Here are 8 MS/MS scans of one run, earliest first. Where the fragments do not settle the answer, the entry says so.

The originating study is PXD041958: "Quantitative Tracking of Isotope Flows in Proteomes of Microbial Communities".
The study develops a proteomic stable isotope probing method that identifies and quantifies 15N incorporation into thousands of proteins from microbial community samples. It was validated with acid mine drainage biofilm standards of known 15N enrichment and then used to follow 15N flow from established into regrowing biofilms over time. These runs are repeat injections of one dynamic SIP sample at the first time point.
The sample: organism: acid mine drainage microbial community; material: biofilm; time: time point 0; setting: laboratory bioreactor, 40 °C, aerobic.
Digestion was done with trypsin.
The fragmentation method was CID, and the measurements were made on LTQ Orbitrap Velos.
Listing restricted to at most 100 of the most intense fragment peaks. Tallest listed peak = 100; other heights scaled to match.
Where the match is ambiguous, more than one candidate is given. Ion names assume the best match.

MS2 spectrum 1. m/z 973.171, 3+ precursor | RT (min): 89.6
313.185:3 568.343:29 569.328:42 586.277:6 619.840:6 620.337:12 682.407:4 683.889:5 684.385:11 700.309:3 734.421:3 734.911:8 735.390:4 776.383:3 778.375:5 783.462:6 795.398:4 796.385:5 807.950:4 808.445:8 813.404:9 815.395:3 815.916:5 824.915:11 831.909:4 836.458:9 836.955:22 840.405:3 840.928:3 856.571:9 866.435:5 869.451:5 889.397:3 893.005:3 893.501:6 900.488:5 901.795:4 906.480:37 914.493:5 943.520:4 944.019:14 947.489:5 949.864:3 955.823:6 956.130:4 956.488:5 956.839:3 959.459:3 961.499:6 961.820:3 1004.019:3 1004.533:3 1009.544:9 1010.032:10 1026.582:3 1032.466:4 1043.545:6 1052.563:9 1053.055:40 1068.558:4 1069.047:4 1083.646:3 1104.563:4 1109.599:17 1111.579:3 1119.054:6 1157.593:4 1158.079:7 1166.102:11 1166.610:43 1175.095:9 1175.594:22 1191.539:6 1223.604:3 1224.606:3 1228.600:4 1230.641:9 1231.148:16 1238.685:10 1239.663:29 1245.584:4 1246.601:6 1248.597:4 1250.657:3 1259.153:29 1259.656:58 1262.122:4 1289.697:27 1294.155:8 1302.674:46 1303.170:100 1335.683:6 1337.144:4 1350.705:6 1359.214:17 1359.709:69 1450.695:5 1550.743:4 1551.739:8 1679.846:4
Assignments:
mz,ion
569.328,y(5)
682.407,y(6)
783.462,y(7)
914.493,y(8)
1043.545,y(9)
1239.663,y(11)
620.337,y(11)^2
684.385,y(12)^2
734.911,y(13)^2
808.445,y(14)^2
836.955,y(15)^2
893.501,y(16)^2
944.019,y(17)^2
1009.544,y(18)^2
1053.055,y(19)^2
1109.599,y(20)^2
1166.610,y(21)^2
1231.148,y(22)^2
1259.656,y(23)^2
1303.170,y(24)^2
1359.709,y(25)^2
313.185,b(3)
586.277,b(6)
813.404,b(8)
1550.743,b(15)
1175.095,b(22)^2
1223.604,b(23)^2
1157.593,y(21)-H2O^2
1250.657,y(23)-H2O^2
1294.155,y(24)-H2O^2
1350.705,y(25)-H2O^2
795.398,b(8)-H2O
796.385,b(8)-NH3
1228.600,b(12)-NH3
1166.102,b(22)-H2O^2
1175.594,b(22)^2 iso1
Proposed sequence: AQLSGQ(deam)NLSMTLGFTKPVEMTLPPQ(deam)VK
Assignment confidence: 90%
Alternative assignments: AQ(deam)LSGQNLSMTLGFTKPVEMTLPPQ(deam)VK, 5%
The fragments leave the site open.
Elemental formula: C129H213N31O41S2; Theoretical neutral mass: 2916.4977 Da

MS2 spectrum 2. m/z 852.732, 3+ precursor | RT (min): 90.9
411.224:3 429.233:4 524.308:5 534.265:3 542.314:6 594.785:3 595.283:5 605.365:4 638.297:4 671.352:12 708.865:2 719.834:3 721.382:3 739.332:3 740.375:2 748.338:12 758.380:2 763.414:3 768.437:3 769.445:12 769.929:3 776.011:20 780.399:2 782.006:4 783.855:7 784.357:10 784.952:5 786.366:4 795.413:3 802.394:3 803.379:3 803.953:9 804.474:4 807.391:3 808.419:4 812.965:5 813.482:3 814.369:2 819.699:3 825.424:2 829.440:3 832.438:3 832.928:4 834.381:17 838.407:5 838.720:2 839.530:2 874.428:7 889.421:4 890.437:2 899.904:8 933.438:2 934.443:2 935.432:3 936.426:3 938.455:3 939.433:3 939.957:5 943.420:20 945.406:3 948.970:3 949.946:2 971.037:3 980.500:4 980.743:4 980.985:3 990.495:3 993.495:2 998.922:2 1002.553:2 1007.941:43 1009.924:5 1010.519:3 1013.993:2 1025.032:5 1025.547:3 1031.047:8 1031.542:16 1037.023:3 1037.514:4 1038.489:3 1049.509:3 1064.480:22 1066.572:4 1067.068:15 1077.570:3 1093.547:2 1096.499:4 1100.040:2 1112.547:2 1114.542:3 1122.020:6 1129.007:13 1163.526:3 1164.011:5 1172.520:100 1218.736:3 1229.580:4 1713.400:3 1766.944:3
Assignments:
mz,ion
594.785,y(9)^2
638.297,y(10)^2
719.834,y(11)^2
748.338,y(12)^2
783.855,y(13)^2
834.381,y(14)^2
899.904,y(15)^2
943.420,y(16)^2
1007.941,y(17)^2
1064.480,y(18)^2
1129.007,y(19)^2
1172.520,y(20)^2
429.233,b(4)
542.314,b(5)
671.352,b(6)
758.380,b(7)
889.421,b(8)
990.495,b(9)
936.426,b(17)^2
739.332,y(12)-H2O^2
998.922,y(17)-H2O^2
1163.526,y(20)-H2O^2
1164.011,y(20)-NH3^2
411.224,b(4)-H2O
524.308,b(5)-H2O
740.375,b(7)-H2O
784.357,y(13)^2 iso1
Proposed sequence: VLSQ(deam)IESMTAGYSDMKEYFVEK
Assignment confidence: 99%
Alternative assignments: n/a
Elemental formula: C113H174N24O39S2; Theoretical neutral mass: 2555.1811 Da

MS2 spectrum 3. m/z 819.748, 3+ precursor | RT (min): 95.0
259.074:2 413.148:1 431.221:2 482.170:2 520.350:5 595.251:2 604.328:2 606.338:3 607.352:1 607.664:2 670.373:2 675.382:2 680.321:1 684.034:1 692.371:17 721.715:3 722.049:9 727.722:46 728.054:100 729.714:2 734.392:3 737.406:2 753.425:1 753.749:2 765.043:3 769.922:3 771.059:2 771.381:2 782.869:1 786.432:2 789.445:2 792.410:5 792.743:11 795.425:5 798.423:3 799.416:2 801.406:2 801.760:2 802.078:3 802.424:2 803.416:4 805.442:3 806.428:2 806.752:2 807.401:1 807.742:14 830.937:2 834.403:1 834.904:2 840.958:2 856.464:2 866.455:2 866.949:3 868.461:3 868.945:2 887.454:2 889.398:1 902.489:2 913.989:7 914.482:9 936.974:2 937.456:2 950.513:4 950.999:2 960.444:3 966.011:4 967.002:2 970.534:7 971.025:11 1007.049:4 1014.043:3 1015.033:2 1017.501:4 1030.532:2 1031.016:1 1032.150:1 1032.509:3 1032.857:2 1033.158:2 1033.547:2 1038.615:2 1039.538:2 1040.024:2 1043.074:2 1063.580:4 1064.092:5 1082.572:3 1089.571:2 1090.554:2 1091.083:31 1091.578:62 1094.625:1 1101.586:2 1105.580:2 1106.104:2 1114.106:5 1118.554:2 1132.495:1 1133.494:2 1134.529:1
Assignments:
mz,ion
520.350,y(4)
887.454,y(7)
856.464,y(15)^2
913.989,y(16)^2
970.534,y(17)^2
1014.043,y(18)^2
1091.083,y(20)^2
727.722,y(20)^3
1033.547,y(19)-H2O^2
1082.572,y(20)-NH3^2
259.074,b(2)-H2O
413.148,b(4)-H2O
834.403,b(16)-H2O^2
834.904,b(16)-NH3^2
960.444,b(18)-H2O^2
728.054,y(20)^3 iso1
914.482,y(16)^2 iso1
1091.578,y(20)^2 iso1
Proposed sequence: Q(deam)M(ox)PGSLDQALAALEKDHDFLLK
Assignment confidence: 45%
Alternative assignments: anything else, 55%

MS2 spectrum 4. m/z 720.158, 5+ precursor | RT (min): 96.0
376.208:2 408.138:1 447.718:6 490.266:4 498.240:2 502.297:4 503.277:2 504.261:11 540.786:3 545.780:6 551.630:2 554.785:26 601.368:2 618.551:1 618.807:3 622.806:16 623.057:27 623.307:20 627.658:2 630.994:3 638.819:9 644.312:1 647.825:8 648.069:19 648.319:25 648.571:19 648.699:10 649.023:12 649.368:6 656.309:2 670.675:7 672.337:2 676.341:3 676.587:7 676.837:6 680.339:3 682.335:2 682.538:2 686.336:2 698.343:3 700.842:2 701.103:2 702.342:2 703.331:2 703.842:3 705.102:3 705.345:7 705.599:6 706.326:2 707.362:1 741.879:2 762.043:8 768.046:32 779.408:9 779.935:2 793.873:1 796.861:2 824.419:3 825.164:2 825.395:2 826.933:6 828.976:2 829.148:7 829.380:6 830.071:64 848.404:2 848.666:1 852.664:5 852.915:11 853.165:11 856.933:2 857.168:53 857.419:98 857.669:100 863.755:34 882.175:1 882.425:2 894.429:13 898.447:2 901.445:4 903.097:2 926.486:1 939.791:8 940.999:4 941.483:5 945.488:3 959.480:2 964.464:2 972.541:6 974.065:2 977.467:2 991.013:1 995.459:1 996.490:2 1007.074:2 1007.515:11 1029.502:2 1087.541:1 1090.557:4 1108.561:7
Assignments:
mz,ion
741.879,y(13)^2
826.933,y(15)^2
551.630,y(15)^3
940.999,y(17)^2
627.658,y(17)^3
670.675,y(18)^3
768.046,y(20)^3
830.071,y(21)^3
863.755,y(22)^3
901.445,y(23)^3
939.791,y(24)^3
623.307,b(6)
680.339,b(7)
779.408,b(8)
894.429,b(9)
447.718,b(9)^2
1007.515,b(10)
504.261,b(10)^2
1108.561,b(11)
554.785,b(11)^2
647.825,b(12)^2
793.873,b(14)^2
503.277,y(9)-H2O^2
1090.557,b(11)-H2O
545.780,b(11)-H2O^2
638.819,b(12)-H2O^2
703.331,b(13)-H2O^2
408.138,YED internal
Proposed sequence: AVIDHSGVDITWEYEDIGLDCLKEHGTLLPEK via the M+1 peak
Assignment confidence: 90%
Alternative assignments: n/a
Elemental formula: C160H247N39O53S; Theoretical neutral mass: 3594.7552 Da

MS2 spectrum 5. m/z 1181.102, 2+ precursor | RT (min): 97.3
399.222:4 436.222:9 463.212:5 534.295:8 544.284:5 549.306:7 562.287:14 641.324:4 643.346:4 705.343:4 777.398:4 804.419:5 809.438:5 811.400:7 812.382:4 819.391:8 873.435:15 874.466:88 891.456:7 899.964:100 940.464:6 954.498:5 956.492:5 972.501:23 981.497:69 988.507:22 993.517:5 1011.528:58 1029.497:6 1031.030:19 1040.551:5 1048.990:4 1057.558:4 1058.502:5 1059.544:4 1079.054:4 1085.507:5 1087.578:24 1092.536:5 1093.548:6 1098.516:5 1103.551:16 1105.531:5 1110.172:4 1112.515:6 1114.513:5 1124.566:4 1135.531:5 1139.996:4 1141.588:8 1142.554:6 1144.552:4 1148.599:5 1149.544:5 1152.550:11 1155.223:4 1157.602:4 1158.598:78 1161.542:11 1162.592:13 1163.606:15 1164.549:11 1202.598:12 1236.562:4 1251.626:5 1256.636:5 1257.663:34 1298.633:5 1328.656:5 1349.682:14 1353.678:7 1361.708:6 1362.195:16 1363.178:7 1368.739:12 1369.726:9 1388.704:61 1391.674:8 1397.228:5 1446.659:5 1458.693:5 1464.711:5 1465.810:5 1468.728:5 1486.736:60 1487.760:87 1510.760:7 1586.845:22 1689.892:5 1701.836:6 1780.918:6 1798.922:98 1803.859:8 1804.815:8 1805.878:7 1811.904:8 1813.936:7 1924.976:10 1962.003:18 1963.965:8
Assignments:
mz,ion
436.222,y(4)
549.306,y(5)
874.466,y(8)
1011.528,y(9)
1158.598,y(10)
1257.663,y(11)
1388.704,y(12)
1487.760,y(13)
1586.845,y(14)
1798.922,y(16)
899.964,y(16)^2
1962.003,y(17)
981.497,y(17)^2
1031.030,y(18)^2
1087.578,y(19)^2
399.222,b(4)
562.287,b(5)
873.435,b(8)
972.501,b(9)
1103.551,b(10)
1349.682,b(12)
1486.736,b(13)
1811.904,b(16)
1924.976,b(17)
993.517,y(9)-H2O
1780.918,y(16)-H2O
891.456,y(16)-NH3^2
641.324,b(6)-H2O
954.498,b(9)-H2O
1468.728,b(13)-H2O
534.295,a(5)
Proposed sequence: GELVYPDVVMVFHPQ(deam)VITMGK via the M+1 peak
Assignment confidence: 90%
Alternative assignments: n/a
Elemental formula: C109H170N24O30S2; Theoretical neutral mass: 2359.1956 Da

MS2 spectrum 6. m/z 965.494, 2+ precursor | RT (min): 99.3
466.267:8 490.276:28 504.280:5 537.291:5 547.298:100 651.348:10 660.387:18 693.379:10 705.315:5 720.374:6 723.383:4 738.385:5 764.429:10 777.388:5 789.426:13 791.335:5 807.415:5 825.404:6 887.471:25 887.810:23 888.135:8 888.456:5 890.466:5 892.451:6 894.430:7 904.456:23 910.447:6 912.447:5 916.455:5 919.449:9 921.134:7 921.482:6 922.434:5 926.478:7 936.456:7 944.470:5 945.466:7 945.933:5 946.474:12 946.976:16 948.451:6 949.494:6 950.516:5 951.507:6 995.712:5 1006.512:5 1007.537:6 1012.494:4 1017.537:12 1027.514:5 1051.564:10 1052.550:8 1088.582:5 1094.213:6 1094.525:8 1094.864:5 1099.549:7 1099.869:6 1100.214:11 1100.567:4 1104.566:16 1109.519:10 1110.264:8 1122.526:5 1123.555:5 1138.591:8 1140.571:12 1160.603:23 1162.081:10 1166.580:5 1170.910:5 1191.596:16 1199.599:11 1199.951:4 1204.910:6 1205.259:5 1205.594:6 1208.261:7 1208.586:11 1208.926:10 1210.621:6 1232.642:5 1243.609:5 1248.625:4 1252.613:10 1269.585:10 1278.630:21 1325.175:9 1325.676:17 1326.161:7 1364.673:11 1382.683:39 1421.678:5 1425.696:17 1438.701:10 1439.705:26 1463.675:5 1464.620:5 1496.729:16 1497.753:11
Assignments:
mz,ion
490.276,y(4)
547.298,y(5)
660.387,y(6)
789.426,y(7)
904.456,y(8)
1017.537,y(9)
1104.566,y(10)
1191.596,y(11)
1278.630,y(12)
1425.696,y(13)
1496.729,y(14)
504.280,b(5)
651.348,b(6)
738.385,b(7)
825.404,b(8)
912.447,b(9)
1140.571,b(11)
1269.585,b(12)
1382.683,b(13)
1439.705,b(14)
720.374,b(7)-H2O
807.415,b(8)-H2O
894.430,b(9)-H2O
1364.673,b(13)-H2O
1421.678,b(14)-H2O
Proposed sequence: YGLVAFSSSLDQ(deam)IGPFAR via the M+1 peak
Assignment confidence: 90%
Alternative assignments: n/a
Elemental formula: C89H133N21O27; Theoretical neutral mass: 1927.9680 Da

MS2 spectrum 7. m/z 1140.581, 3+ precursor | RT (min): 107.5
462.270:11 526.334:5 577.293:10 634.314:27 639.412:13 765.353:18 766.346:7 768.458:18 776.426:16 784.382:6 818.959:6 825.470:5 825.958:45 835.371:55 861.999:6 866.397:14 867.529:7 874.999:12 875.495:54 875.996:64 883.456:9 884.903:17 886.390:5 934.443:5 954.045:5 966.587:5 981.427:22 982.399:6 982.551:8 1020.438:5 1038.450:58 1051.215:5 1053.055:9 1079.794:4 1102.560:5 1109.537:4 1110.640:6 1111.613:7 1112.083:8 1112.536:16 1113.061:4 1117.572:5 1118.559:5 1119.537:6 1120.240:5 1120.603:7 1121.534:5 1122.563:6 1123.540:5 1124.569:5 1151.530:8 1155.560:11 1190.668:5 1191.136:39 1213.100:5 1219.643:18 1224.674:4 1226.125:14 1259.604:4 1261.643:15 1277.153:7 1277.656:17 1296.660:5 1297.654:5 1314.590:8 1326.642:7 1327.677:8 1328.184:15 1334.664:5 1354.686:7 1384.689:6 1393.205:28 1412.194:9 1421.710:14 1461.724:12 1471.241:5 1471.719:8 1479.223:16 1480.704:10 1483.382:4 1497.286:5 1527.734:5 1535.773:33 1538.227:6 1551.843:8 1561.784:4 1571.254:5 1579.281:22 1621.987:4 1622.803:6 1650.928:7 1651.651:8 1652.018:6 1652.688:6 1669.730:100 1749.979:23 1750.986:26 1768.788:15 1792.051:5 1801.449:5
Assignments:
mz,ion
462.270,y(4)
577.293,y(5)
634.314,y(6)
765.353,y(7)
866.397,y(8)
981.427,y(9)
1038.450,y(10)
1151.530,y(11)
1314.590,y(12)
1669.730,y(15)
835.371,y(15)^2
1768.788,y(16)
884.903,y(16)^2
934.443,y(17)^2
526.334,b(6)
639.412,b(7)
768.458,b(8)
1224.674,b(12)
1551.843,b(15)
776.426,b(15)^2
1650.928,b(16)
825.958,b(16)^2
1749.979,b(17)
875.495,b(17)^2
1053.055,b(20)^2
1191.136,b(22)^2
1219.643,b(23)^2
1277.153,b(24)^2
1327.677,b(25)^2
1393.205,b(26)^2
1421.710,b(27)^2
1479.223,b(28)^2
1535.773,b(29)^2
1579.281,b(30)^2
1622.803,b(31)^2
1020.438,y(10)-H2O
1652.688,y(15)-NH3
1384.689,b(26)-NH3^2
875.996,b(17)^2 iso1
1277.656,b(24)^2 iso1
1328.184,b(25)^2 iso1
1750.986,b(17) iso1
Proposed sequence: KAGGVILEPIMN(deam)VEVVVPEEYLGDTMGDLSSR via the M+1 peak
Assignment confidence: 90%
Alternative assignments: n/a
Elemental formula: C149H244N36O51S2; Theoretical neutral mass: 3417.7048 Da

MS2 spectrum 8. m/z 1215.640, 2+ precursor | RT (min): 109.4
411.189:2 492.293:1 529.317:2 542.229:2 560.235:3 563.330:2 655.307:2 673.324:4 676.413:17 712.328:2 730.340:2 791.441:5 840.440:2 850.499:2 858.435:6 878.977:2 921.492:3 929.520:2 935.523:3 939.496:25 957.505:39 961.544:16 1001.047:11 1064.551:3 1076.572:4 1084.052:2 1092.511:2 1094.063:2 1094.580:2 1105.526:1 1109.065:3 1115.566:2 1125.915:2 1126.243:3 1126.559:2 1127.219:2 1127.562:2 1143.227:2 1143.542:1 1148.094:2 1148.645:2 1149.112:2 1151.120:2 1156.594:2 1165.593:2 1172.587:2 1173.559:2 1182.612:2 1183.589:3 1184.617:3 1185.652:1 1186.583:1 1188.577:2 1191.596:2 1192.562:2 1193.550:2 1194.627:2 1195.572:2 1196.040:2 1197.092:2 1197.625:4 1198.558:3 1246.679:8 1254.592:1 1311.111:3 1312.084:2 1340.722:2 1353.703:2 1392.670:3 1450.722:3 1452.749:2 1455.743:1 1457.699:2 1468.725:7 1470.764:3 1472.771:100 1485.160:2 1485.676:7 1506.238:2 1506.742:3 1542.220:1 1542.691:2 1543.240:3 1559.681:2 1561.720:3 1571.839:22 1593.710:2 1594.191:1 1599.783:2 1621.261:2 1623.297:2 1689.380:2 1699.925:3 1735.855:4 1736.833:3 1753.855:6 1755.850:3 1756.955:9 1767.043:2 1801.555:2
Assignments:
mz,ion
492.293,y(4)
563.330,y(5)
676.413,y(6)
791.441,y(7)
961.544,y(9)
1076.572,y(10)
1246.679,y(12)
1472.771,y(14)
1571.839,y(15)
1699.925,y(16)
1756.955,y(17)
878.977,y(17)^2
935.523,y(18)^2
1001.047,y(19)^2
1094.063,y(21)^2
560.235,b(5)
673.324,b(6)
730.340,b(7)
858.435,b(8)
957.505,b(9)
1183.589,b(11)
1353.703,b(13)
1468.725,b(14)
1753.855,b(17)
1455.743,y(14)-NH3
411.189,b(4)-H2O
542.229,b(5)-H2O
655.307,b(6)-H2O
712.328,b(7)-H2O
840.440,b(8)-H2O
939.496,b(9)-H2O
1165.593,b(11)-H2O
1450.722,b(14)-H2O
1735.855,b(17)-H2O
1736.833,b(17)-NH3
Proposed sequence: EIADMIGKVPEGIDAVDIALFGR via the M+1 peak
Assignment confidence: 99%
Alternative assignments: n/a
Elemental formula: C108H177N27O34S; Theoretical neutral mass: 2428.2672 Da